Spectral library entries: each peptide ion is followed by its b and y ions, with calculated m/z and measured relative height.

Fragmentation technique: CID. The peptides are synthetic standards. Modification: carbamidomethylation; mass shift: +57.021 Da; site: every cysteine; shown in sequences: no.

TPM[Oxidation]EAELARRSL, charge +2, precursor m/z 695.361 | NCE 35
375.235	14	y3
458.272	71	y8++
475.186	29	b4
522.793	29	y9++
586.298	57	b10++
596.311	43	y10++
602.373	29	y5
629.814	100	b11++
644.838	29	y11++
675.265	43	b6
715.457	57	y6
915.537	29	y8

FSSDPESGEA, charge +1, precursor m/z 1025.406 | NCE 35
437.167	2	b4
589.246	50	y6
663.262	11	b6
704.273	7	y7
750.294	17	b7
791.305	4	y8
807.316	20	b8
878.337	1	y9
936.358	100	b9

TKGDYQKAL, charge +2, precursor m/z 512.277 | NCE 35
203.139	7	y2
230.150	19	b2
331.234	9	y3
369.195	2	y6++
397.706	3	y7++
402.198	21	b4
411.211	6	b7++
446.730	100	b8++
459.293	14	y4
461.753	8	y8++
565.262	6	b5
622.356	15	y5
693.320	15	b6
737.383	14	y6
794.404	74	y7
821.415	26	b7
892.452	3	b8

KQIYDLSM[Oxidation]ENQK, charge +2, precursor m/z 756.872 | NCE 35
257.161	10	b2
275.171	4	y2
370.245	18	b3
389.214	18	y3
433.208	2	y7++
498.247	4	b8++
518.257	14	y4
533.308	22	b4
562.768	1	b9++
572.253	6	y9++
619.790	2	b10++
628.795	11	y10++
648.335	71	b5
665.292	17	y5
683.819	82	b11++
692.824	27	y11++
761.419	15	b6
848.451	17	b7
865.408	100	y7
980.435	67	y8
995.487	11	b8
1124.529	24	b9
1143.499	97	y9
1238.572	18	b10
1256.583	87	y10
1366.631	18	b11
1384.641	35	y11

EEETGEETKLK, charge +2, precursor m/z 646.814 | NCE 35
259.092	9	b2
260.197	13	y2
374.216	3	y6++
388.292	14	y3
453.251	42	y8++
489.340	23	y4
517.220	42	b9++
546.204	6	b5
573.762	32	b10++
582.293	94	y10++
618.382	100	y5
675.247	5	b6
747.425	12	y6
804.289	94	b7
905.337	77	b8
1033.432	12	b9
1034.536	35	y9
1146.516	27	b10
1163.579	3	y10

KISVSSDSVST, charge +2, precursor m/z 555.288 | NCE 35
207.098	16	y2
242.186	2	b2
329.218	2	b3
393.198	2	y4
428.287	18	b4
452.243	5	b9++
495.759	45	b10++
508.225	4	y5
515.319	9	b5
595.257	4	y6
602.351	4	b6
682.289	15	y7
717.378	6	b7
781.357	5	y8
804.410	6	b8
868.389	5	y9
903.478	100	b9
990.510	24	b10